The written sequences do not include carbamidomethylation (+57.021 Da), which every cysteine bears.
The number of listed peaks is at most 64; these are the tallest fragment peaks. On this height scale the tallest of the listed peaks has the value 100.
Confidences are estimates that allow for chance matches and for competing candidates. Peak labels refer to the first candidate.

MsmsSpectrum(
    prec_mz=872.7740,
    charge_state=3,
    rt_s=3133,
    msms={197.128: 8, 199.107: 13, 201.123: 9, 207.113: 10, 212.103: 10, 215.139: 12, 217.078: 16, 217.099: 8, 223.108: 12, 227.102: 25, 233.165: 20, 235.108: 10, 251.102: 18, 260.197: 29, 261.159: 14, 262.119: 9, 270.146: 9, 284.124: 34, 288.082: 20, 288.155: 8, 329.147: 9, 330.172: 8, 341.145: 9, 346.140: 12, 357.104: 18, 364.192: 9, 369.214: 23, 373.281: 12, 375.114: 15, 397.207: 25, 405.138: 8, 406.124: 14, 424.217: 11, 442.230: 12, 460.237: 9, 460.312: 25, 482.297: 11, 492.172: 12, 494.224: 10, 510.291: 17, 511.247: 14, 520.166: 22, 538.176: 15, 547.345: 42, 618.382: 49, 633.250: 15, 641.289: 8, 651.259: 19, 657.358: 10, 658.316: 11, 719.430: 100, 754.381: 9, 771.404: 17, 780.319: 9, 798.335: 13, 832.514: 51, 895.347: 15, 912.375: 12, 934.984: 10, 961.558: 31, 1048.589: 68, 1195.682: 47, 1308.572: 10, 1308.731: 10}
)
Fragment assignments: 260.20 y2 +LK, 373.28 y3 +L, 460.31 y4 +S, 547.35 y5 +S, 618.38 y6 +A, 719.43 y7 +T, 832.51 y8 +I, 961.56 y9 +E, 1048.59 y10 +S, 1308.73 y12 +LF, 288.08 b3 +DGD, 375.11 b4 +S, 538.18 b5 +Y, 651.26 b6 +L, 798.34 b7 +F, 912.38 b8 +N, 1308.57 b12, 357.10 b4-18, 520.17 b5-18, 633.25 b6-18, 780.32 b7-18, 895.35 b8-17, 197.13 int. IT-18, 199.11 int. PE-28, 201.12 int. SL, 207.11 int. FS-28, 212.10 int. NP, 215.14 int. IT, 217.10 int. FS-18, 223.11 int. SY-28, 227.10 int. PE, 233.17 int. LF-28, 235.11 int. FS, 251.10 int. SY, 261.16 int. LF, 262.12 int. FN, 270.15 int. SSL-18, 284.12 int. PEG, 288.16 int. SSL, 341.15 int. NPE, 397.21 int. PEGL, 510.29 int. PEGLL, 657.36 int. PEGLLF
Shortlist:
1. DGDSYLFNPEGLLFSEITASSLLK (99%)
Modified residues: none | Chemical formula: C119H182N26O40 | Precursor mass error: -0.2 ppm | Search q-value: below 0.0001 | From protein: Nervous system adducin (EmuJ_000240700, A0A087W1R4) | Protein's organism: Echinococcus multilocularis | Measured neutral mass: 2615.300 Da | Order not fixed by the main ion series: D1-D3, P9-L12, L13-F14, L23-K24

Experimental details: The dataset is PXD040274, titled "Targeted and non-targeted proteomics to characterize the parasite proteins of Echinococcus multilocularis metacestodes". This one is from Echinococcus multilocularis. Digest: trypsin. MS/MS fragmentation: HCD.